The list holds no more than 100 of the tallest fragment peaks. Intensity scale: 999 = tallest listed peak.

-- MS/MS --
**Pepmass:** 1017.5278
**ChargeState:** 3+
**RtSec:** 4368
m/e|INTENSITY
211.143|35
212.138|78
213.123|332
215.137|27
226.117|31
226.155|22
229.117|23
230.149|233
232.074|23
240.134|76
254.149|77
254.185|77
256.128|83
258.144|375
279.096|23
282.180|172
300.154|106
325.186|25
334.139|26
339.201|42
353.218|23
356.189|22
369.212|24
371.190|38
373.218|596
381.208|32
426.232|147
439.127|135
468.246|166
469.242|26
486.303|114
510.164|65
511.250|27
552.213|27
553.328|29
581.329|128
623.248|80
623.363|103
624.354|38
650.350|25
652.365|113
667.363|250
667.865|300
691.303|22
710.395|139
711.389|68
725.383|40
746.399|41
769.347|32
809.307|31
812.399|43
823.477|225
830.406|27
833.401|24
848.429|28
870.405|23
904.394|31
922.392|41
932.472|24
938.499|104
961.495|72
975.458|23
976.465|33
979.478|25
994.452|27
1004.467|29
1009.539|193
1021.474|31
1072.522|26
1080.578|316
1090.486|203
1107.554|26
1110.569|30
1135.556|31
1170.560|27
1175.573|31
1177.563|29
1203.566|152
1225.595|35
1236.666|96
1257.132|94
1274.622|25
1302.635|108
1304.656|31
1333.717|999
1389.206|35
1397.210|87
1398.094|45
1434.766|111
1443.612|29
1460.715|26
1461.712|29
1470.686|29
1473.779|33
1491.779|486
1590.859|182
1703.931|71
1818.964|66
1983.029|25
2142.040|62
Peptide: (cam)-LSPAIGELAC(cam)YDIVGTPGVAADLSHIPTR
How sure: 0.70
Explained peaks:
211.143  internal IP
229.117  internal DI
230.149  a2+
232.074  internal AC(cam)
240.134  b2-H2O+
254.149  internal PGV
256.128  internal SPA
258.144  b2+
279.096  internal YD
282.180  internal PAI
300.154  internal IGE
325.186  internal PGVA
339.201  internal PAIG
356.189  y3-NH3+
369.212  internal SPAI
371.190  internal AIGE
373.218  y3+
426.232  b4+
439.127  internal C(cam)YD
468.246  internal PAIGE
486.303  y4+
510.164  internal AC(cam)YD
511.250  internal PGVAAD
552.213  internal C(cam)YDI
581.329  internal PAIGEL
623.363  y5+
667.363  y13++
667.865  y13++ isotope
710.395  y6+
725.383  b7+
746.399  y15++
823.477  y7+
938.499  y8+
1009.539  y9+
1080.578  y10+
1236.666  y12+
1304.656  y25-NH3++
1333.717  y13+
1397.210  y27++
1434.766  y14+
1460.715  b13+
1461.712  b13+ isotope
1473.779  y15-H2O+
1491.779  y15+
1590.859  y16+
1703.931  y17+
1818.964  y18+
2142.040  y20+

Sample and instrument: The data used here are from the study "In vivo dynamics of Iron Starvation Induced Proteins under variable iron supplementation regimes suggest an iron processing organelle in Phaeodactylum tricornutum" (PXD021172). Derived from Phaeodactylum tricornutum. Protease used: trypsin. The mass spectrometer used for acquisition was Q Exactive Plus.